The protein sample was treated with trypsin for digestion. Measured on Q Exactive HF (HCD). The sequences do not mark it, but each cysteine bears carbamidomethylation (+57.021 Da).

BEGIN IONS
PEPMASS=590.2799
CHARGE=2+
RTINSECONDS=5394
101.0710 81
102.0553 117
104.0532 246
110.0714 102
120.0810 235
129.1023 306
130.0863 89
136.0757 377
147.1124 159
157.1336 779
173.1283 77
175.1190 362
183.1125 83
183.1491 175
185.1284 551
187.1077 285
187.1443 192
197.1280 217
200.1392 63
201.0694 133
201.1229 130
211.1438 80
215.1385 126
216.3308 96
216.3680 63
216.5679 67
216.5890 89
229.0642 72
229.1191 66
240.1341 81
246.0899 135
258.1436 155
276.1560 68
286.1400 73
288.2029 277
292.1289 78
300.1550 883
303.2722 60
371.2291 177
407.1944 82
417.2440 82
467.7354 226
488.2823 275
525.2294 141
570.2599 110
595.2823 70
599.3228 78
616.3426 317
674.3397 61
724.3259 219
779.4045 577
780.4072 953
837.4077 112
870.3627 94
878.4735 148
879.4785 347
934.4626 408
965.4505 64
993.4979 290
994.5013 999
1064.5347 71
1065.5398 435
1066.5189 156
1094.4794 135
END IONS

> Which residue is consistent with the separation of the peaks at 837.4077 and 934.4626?
It works out to 97.0549, which fits proline (P) (residue mass 97.0528).

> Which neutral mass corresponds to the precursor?
From (m/z − 1.00728) × 2 we get 1178.545 Da.

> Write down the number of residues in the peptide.
Residues: 9.

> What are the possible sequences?
MNPLEQYER
Estimated confidence: confident
Other possibilities: none in contention

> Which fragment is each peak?
y1+ (175.1190); y4+ (595.2823); y5+ (724.3259); y6+ (837.4077); y7+ (934.4626); y7++ (467.7354); b2+ (246.0899); b2-NH3+ (229.0642); immonium Q (101.0710); immonium E (102.0553); immonium M (104.0532); immonium Y (136.0757)
Probably co-isolated: LADVYQAELR (2+, m/z 589.32): b2+ (185.1284); y2+ (288.2029); b3+ (300.1550); y3+ (417.2440); y4+ (488.2823); y5+ (616.3426); y6+ (779.4045); y7+ (878.4735); y8+ (993.4979); y9+ (1064.5347)